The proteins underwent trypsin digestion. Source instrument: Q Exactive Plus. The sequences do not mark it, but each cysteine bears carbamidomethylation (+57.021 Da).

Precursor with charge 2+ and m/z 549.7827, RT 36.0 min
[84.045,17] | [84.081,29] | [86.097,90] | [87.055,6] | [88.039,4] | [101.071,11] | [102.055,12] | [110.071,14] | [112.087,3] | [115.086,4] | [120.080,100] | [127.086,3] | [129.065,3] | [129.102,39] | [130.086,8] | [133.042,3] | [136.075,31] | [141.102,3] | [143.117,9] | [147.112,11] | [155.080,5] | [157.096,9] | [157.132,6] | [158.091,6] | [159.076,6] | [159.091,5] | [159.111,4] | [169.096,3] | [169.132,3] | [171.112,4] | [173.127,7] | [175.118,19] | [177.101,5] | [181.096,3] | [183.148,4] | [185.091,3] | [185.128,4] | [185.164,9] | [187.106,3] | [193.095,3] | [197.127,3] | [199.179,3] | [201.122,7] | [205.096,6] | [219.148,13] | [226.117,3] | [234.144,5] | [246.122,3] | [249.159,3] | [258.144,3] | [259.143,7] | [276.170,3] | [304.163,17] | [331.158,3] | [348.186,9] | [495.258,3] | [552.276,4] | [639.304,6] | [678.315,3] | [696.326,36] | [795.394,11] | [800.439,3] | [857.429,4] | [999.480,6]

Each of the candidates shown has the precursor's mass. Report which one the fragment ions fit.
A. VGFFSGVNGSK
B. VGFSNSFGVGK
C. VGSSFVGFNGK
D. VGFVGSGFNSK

The answer is D. Compare the matched b and y ions: 6 for A, 5 for B, 4 for C and 11 for D.

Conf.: 0.99
Annotated peaks: 147.112 (y1+), 234.144 (y2+), 348.186 (y3+), 495.258 (y4+), 552.276 (y5+), 639.304 (y6+), 696.326 (y7+), 795.394 (y8+), 999.480 (y10+), 157.096 (b2+), 304.163 (b3+), 130.086 (y1-NH3+), 331.158 (y3-NH3+), 678.315 (y7-H2O+), 129.102 (a2+), 276.170 (a3+), 177.101 (int. GF-CO), 205.096 (int. GF), 84.081 (immonium K-NH3), 87.055 (immonium N), 120.080 (immonium F)